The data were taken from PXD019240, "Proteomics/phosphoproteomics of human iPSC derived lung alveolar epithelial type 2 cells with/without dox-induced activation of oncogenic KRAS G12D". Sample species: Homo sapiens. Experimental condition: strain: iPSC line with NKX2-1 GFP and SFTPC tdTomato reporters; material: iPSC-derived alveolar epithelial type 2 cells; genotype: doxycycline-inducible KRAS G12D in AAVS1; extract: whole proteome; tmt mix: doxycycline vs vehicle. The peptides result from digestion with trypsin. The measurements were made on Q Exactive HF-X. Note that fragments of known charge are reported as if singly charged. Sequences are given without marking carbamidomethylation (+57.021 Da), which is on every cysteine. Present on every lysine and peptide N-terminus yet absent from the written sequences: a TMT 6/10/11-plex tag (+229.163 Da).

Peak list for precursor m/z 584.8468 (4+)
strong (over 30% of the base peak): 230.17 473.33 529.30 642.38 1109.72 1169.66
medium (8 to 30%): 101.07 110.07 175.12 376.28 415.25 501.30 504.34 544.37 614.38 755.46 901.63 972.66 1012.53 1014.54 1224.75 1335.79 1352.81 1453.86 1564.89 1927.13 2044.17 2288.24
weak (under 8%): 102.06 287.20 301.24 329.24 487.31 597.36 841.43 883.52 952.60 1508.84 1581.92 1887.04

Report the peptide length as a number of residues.
The peptide is 15 residues long.

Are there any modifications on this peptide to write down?
No modifications to list.

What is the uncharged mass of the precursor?
2335.358 Da [(m/z − 1.00728) × 4].

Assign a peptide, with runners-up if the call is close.
GQNLLQTQDHAKAPK - near certain

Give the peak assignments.
101.07 -> immonium Q, 110.07 -> immonium H, 230.17 -> cleaved tag, 287.20 -> b1, 376.28 -> y1, 415.25 -> b2, 473.33 -> y2, 501.30 -> a3, 529.30 -> b3, 544.37 -> y3, 614.38 -> a4, 642.38 -> b4, 755.46 -> b5, 883.52 -> b6, 901.63 -> y4, 972.66 -> y5, 1109.72 -> y6, 1224.75 -> y7, 1335.79 -> y8-NH3, 1352.81 -> y8, 1453.86 -> y9, 1564.89 -> y10-NH3, 1581.92 -> y10